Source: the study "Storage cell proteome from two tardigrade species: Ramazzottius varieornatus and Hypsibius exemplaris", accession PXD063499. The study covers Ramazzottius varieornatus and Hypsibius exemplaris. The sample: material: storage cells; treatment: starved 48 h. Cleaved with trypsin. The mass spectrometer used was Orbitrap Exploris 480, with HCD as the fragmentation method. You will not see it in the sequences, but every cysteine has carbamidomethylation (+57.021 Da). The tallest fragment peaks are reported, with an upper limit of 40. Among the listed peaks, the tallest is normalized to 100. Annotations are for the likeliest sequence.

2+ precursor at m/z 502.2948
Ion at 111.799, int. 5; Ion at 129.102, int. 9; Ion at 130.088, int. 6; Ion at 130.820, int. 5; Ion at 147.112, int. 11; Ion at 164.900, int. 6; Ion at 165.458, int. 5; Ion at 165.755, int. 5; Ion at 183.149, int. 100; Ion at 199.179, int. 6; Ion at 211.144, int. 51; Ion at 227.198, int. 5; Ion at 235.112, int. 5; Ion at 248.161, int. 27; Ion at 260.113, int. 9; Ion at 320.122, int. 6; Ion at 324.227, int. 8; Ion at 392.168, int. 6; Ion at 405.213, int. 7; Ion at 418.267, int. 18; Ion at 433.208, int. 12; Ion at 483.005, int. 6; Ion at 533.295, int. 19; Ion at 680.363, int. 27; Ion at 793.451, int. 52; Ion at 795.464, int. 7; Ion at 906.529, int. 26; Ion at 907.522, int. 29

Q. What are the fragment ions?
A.
y1 147.112
y2 248.161
y4 418.267
y5 533.295
y6 680.363
y7 793.451
y8 906.529
b2 211.144
b3 324.227
y1-18 129.102
y1-17 130.088
a2 183.149
internal-FDG 320.122
internal-IFDG 433.208

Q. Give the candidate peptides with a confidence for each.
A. PLIFDGITK
Match confidence: 99%

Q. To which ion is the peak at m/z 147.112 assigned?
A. The signal at m/z 147.112 corresponds to y1, namely the last residue (K), charge 1+.